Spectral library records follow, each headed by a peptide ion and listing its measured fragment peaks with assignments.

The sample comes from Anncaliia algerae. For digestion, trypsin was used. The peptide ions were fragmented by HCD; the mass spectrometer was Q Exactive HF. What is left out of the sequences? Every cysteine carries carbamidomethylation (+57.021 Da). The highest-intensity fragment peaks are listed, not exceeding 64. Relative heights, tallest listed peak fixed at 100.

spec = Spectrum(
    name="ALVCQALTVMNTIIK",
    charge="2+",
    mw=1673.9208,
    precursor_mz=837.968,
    peaks={185.129: (100, "b2"), 157.134: (56, "a2"), 360.132: (48, "internal CQA"), 919.531: (43, "y8"), 289.096: 41, 1103.642: (33, "y10"), 133.043: (33, "immonium C(cam)"), 248.106: 32, 284.197: (26, "b3"), 260.106: 25, 120.081: 24, 228.098: 23, 719.411: (23, "y6"), 1032.605: (23, "y9"), 147.113: (23, "y1"), 276.101: 20, 643.325: (20, "b6"), 136.076: 19, 110.072: 19, 920.523: 18, 818.477: (17, "y7"), 101.071: (16, "immonium Q"), 1232.701: 15, 1391.729: (15, "y12"), 228.135: 15, 260.196: (14, "y2"), 588.371: (14, "y5"), 178.066: 14, 263.101: 14, 933.505: 13, 459.201: (12, "internal VCQA"), 129.102: (11, "y1-H2O"), 1204.648: 11, 388.165: (11, "internal VCQ"), 119.082: 11, 117.102: 11, 333.120: 10, 239.175: 10, 199.180: 10, 832.436: 10, 463.252: 10, 150.995: 10, 235.109: 10, 314.170: 9, 130.086: (9, "y1-NH3"), 713.362: 9, 175.118: 9, 474.324: (9, "y4"), 201.123: 9, 347.134: 9, 358.215: 9, 591.296: 8, 171.077: 8, 517.234: 8, 168.019: 8, 332.123: 8, 452.199: 8, 156.457: 8, 129.066: 7, 157.072: 7, 102.197: 7, 101.844: 7, 302.323: 7}
)
Confidence in the match: 0.99

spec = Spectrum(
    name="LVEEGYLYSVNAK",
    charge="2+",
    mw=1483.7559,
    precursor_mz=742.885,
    peaks={185.165: (100, "a2"), 213.160: (45, "b2"), 129.102: (44, "y1-H2O"), 173.129: 39, 681.358: (33, "y6"), 217.267: 30, 201.123: (29, "y2-NH3"), 518.294: (27, "y5"), 136.076: (27, "immonium Y"), 112.896: 26, 114.893: 21, 332.194: (19, "y3"), 133.086: 18, 480.270: 17, 794.439: (17, "y7"), 1014.524: (16, "y9"), 147.112: (16, "y1"), 175.120: 16, 1445.777: 15, 668.272: 13, 130.087: (12, "y1-NH3"), 105.464: 12, 218.150: (12, "y2"), 1138.603: 11, 120.080: 11, 341.209: 11}
)
Confidence in the match: 0.99